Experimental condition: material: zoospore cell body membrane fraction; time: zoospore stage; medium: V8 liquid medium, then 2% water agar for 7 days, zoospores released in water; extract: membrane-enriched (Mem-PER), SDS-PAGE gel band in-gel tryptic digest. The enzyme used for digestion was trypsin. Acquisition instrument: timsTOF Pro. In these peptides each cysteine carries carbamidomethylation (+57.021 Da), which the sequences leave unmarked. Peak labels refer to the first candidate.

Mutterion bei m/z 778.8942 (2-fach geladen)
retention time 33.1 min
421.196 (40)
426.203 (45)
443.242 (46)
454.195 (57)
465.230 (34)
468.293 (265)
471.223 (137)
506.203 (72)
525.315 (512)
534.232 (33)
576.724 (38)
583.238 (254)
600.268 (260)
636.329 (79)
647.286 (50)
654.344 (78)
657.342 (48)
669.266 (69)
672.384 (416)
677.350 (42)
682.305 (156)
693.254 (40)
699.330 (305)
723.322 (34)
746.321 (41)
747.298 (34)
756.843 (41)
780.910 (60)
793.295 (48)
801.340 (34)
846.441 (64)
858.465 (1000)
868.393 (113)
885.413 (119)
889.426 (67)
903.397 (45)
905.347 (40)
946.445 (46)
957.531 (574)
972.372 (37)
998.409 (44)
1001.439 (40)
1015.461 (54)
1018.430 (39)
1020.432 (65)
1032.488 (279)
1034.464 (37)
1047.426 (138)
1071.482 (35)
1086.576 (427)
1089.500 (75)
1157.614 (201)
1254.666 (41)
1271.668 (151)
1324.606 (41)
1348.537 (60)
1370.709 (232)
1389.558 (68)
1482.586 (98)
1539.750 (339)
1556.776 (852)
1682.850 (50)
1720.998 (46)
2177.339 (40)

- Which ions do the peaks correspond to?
  468.293 y4, 525.315 y5, 672.384 y6, 858.465 y7, 957.531 y8, 1086.576 y9, 1157.614 y10, 1271.668 y11, 636.329 y11(2+), 1370.709 y12, 471.223 b5, 600.268 b6, 699.330 b7, 885.413 b8, 1032.488 b9, 1089.500 b10, 677.350 y12-NH3(2+), 454.195 b5-NH3, 583.238 b6-NH3, 682.305 b7-NH3, 868.393 b8-NH3, 1015.461 b9-NH3, 1071.482 b10-H2O

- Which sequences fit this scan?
  - GEVNAEVWFGPPVR - secure

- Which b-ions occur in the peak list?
  b5, b6, b7, b8, b9 and b10.

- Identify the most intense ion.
  The ion observed at m/z 858.465 is y7. It represents the last 7 residues (WFGPPVR), charge 1+.